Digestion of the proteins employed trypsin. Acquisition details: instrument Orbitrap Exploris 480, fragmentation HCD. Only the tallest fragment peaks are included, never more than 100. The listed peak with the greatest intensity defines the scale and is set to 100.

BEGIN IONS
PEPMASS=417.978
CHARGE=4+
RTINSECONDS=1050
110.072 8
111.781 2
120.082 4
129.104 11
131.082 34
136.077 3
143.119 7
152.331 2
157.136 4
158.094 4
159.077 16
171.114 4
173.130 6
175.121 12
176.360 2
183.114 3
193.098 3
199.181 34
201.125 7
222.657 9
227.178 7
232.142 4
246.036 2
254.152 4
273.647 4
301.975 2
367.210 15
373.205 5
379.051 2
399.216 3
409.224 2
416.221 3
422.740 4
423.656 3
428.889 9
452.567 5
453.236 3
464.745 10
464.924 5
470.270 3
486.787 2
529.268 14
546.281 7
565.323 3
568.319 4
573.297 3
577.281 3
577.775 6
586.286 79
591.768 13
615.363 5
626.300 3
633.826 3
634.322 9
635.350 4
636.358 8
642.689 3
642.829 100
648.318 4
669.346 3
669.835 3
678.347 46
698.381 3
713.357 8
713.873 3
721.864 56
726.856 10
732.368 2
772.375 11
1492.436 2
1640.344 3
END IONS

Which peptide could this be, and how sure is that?
1. ILSALNERPEFHSR (very strong, 99%)

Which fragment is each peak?
175.12: y1, 399.22: y3, 546.28: y4, 273.65: y4++, 772.38: y6, 464.75: y7++, 529.27: y8++, 586.29: y9++, 642.83: y10++, 428.89: y10+++, 678.35: y11++, 452.57: y11+++, 721.86: y12++, 227.18: b2, 158.09: y1-NH3, 577.28: y9-H2O++, 577.78: y9-NH3++, 633.83: y10-H2O++, 634.32: y10-NH3++, 669.35: y11-H2O++, 669.84: y11-NH3++, 713.36: y12-NH3++, 199.18: a2, 131.08: internal SA-CO, 159.08: internal SA, 173.13: internal LS-CO, 183.11: internal LS-H2O, 201.13: internal LS, 110.07: imm H, 120.08: imm F

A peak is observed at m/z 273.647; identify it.
m/z 273.647 corresponds to y4++, i.e. the last 4 residues (FHSR), charge 2+.

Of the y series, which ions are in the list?
y1, y3, y4, y6, y7, y8, y9, y10, y11 and y12.

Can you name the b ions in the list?
b2.

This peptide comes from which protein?
tRNA pseudouridine synthase A (truA, A0A8S0VVW8), residues 91 to 104.